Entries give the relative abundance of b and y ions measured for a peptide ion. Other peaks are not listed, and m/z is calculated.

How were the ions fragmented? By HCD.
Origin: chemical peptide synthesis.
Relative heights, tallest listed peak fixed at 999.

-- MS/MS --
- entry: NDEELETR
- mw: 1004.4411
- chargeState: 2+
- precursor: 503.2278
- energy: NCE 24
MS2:
175.119=77[y1] 230.077=860[b2] 259.650=13[y4 2+] 276.167=405[y2]
324.172=9[y5 2+] 359.120=344[b3] 388.693=14[y6 2+] 405.209=609[y3]
446.206=84[y7 2+] 488.162=220[b4] 518.293=775[y4] 601.246=54[b5]
647.336=877[y5] 730.289=23[b6] 776.378=999[y6] 831.337=10[b7]
891.405=228[y7]

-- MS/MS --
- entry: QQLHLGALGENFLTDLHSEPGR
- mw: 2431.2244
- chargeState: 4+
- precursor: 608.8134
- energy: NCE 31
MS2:
175.119=63[y1] 329.193=816[y3] 339.190=117[b6 2+] 341.667=424[y6 2+]
374.709=77[b7 2+] 398.209=350[y7 2+] 458.236=342[y4] 506.246=987[y9 2+]
545.268=999[y5] 562.788=857[y10 2+] 620.352=87[b5] 636.323=540[y11 2+]
682.327=774[y6] 693.344=471[y12 2+] 748.410=298[b7] 786.376=600[y14 2+]
795.411=423[y7] 842.918=135[y15 2+] 910.438=395[y8] 1011.485=689[y9]
1124.569=304[y10]

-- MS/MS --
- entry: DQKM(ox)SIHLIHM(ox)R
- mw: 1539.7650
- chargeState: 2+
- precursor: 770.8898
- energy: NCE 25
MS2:
175.119=77[y1] 244.093=112[b2] 322.154=114[y2] 372.188=123[b3]
459.213=321[y3] 519.223=99[b4] 572.297=237[y4] 585.300=80[y9 2+]
606.255=31[b5] 649.347=366[y10 2+] 685.381=143[y5] 713.376=999[y11 2+]
719.339=127[b6] 822.440=427[y6] 856.398=150[b7] 935.524=64[y7]
969.482=160[b8] 1022.556=212[y8] 1082.566=282[b9] 1169.592=137[y9]
1219.625=86[b10]

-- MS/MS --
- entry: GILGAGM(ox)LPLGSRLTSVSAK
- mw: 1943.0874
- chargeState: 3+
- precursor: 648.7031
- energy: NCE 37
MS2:
147.113=518[y1] 171.113=789[b2] 218.150=311[y2] 284.197=113[b3]
305.182=366[y3] 491.282=70[y5] 608.356=999[y12 2+] 664.898=385[y13 2+]
738.416=105[y14 2+] 766.927=262[y15 2+] 770.929=205[b16 2+] 802.445=151[y16 2+]
830.956=430[y17 2+] 887.498=108[y18 2+] 1005.569=169[y10] 1215.706=767[y12]
1328.790=110[y13]

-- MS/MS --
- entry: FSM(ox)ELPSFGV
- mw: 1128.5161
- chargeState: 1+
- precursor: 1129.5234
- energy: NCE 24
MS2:
322.176=24[y3] 382.143=7[b3] 409.208=5[y4] 506.261=999[y5]
511.186=69[b4] 619.345=61[y6] 624.270=275[b5] 721.323=40[b6]
748.388=12[y7] 808.355=56[b7] 895.423=14[y8] 955.423=269[b8]
1012.444=66[b9]

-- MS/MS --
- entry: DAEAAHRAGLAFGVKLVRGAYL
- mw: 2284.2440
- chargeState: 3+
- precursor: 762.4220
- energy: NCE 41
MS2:
132.102=168[y1] 187.071=859[b2] 295.165=148[y2] 316.114=581[b3]
376.178=105[b7 2+] 387.151=191[b4] 411.696=74[b8 2+] 440.207=616[b9 2+]
458.188=66[b5] 460.290=87[y8 2+] 496.749=372[b10 2+] 532.268=310[b11 2+]
579.325=189[y5] 595.247=58[b6] 605.802=64[b12 2+] 634.313=147[b13 2+]
678.393=759[y6] 751.348=88[b7] 791.477=999[y7] 846.009=74[y16 2+]
879.407=151[b9] 914.539=136[y17 2+] 919.572=895[y8] 950.057=245[y18 2+]
985.576=323[y19 2+] 992.491=102[b10] 1018.641=147[y9] 1050.097=125[y20 2+]
1063.528=185[b11] 1075.662=468[y10] 1222.731=185[y11] 1267.618=145[b13]
1293.768=99[y12]

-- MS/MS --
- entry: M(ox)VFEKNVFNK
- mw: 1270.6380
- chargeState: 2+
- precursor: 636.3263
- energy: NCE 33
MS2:
147.113=428[y1] 247.111=508[b2] 261.156=601[y2] 394.180=328[b3]
408.224=382[y3] 507.293=163[y4] 513.274=260[y8 2+] 523.222=92[b4]
562.809=58[y9 2+] 621.336=311[y5] 651.317=60[b5] 749.430=340[y6]
765.360=313[b6] 864.428=230[b7] 878.473=366[y7] 1011.497=59[b8]
1025.542=999[y8] 1124.610=106[y9]

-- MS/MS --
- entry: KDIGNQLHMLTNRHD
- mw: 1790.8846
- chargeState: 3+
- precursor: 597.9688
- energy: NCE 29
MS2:
134.045=42[y1] 244.129=139[b2] 271.104=118[y2] 357.213=80[b3]
427.205=24[y3] 443.714=45[y7 2+] 453.743=430[b8 2+] 512.243=216[y8 2+]
519.263=165[b9 2+] 541.248=117[y4] 568.785=27[y9 2+] 575.805=65[b10 2+]
626.329=32[b11 2+] 632.814=29[y10 2+] 642.295=345[y5] 656.336=105[b6]
689.836=59[y11 2+] 718.347=555[y12 2+] 755.379=396[y6] 761.401=46[b13 2+]
769.420=221[b7] 774.889=676[y13 2+] 832.402=999[y14 2+] 886.420=473[y7]
906.479=53[b8] 1023.479=230[y8] 1136.563=33[y9]

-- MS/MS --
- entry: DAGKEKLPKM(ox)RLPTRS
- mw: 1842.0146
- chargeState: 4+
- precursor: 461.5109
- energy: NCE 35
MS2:
106.050=12[y1] 187.071=230[b2] 230.629=7[y4 2+] 244.093=17[b3]
262.151=5[y2] 287.171=8[y5 2+] 315.166=73[b6 2+] 363.199=68[y3]
365.222=20[y6 2+] 367.878=396[y9 3+] 371.708=135[b7 2+] 372.202=38[b10 3+]
405.573=44[y10 3+] 420.235=11[b8 2+] 438.740=106[y7 2+] 448.271=52[y11 3+]
460.251=93[y4] 484.282=11[b9 2+] 491.285=59[y12 3+] 494.282=14[b13 3+]
501.230=107[b5] 502.787=136[y8 2+] 533.984=75[y13 3+] 551.313=999[y9 2+]
552.991=769[y14 3+] 573.336=30[y5] 576.670=96[y15 3+] 579.998=51[b15 3+]
607.856=116[y10 2+] 629.325=80[b6] 671.903=88[y11 2+] 736.424=97[y12 2+]
742.409=45[b7]

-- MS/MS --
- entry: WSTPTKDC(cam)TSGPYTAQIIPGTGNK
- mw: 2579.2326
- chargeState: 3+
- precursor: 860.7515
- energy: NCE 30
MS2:
147.113=19[y1] 261.156=21[y2] 274.119=44[b2] 287.153=15[y6 2+]
318.177=29[y3] 375.166=21[b3] 419.225=21[y4] 472.219=10[b4]
476.246=44[y5] 573.299=999[y6] 582.753=8[b10 2+] 659.790=9[b12 2+]
680.367=20[y13 2+] 686.383=257[y7] 791.846=22[b14 2+] 799.467=120[y8]
816.389=10[b7] 827.364=21[b15 2+] 891.394=43[b16 2+] 927.526=78[y9]
947.936=13[b17 2+] 998.563=73[y10] 1077.467=18[b9] 1099.611=49[y11]
1103.544=20[y21 2+] 1164.499=28[b10] 1221.521=56[b11] 1262.674=8[y12]
1359.727=14[y13] 1481.637=18[b13] 1653.721=9[b15]

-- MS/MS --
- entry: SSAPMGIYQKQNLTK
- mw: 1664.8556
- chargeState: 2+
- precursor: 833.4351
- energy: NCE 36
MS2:
147.113=480[y1] 175.071=86[b2] 248.160=500[y2] 361.245=73[y3]
475.287=237[y4] 596.838=97[y10 2+] 603.346=369[y5] 662.358=78[y11 2+]
710.884=465[y12 2+] 731.441=542[y6] 859.500=259[y7] 1022.563=999[y8]
1192.668=584[y10] 1323.709=238[y11] 1420.762=127[y12]

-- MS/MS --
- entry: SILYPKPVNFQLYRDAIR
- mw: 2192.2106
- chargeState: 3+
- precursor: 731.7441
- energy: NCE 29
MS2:
175.119=41[y1] 201.123=220[b2] 314.207=292[b3] 359.240=53[y3]
474.267=4[y4] 477.271=25[b4] 648.346=8[y10 2+] 697.881=8[y11 2+]
746.407=302[y12 2+] 810.454=64[y13 2+] 858.981=999[y14 2+] 917.996=16[b15 2+]
940.513=159[y15 2+] 953.515=4[b16 2+] 997.055=110[y16 2+] 1010.057=7[b17 2+]

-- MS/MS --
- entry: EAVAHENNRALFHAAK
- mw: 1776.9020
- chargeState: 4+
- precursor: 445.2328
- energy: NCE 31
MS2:
147.113=455[y1] 201.087=320[b2] 213.627=173[y4 2+] 218.150=463[y2]
289.187=390[y3] 424.227=93[y11 3+] 426.246=172[y4] 469.913=999[y12 3+]
493.592=583[y13 3+] 514.293=52[y9 2+] 526.615=217[y14 3+] 544.606=50[b15 3+]
550.294=38[y15 3+] 571.315=179[y10 2+] 573.314=116[y5] 635.836=461[y11 2+]
704.366=210[y12 2+] 739.884=139[y13 2+]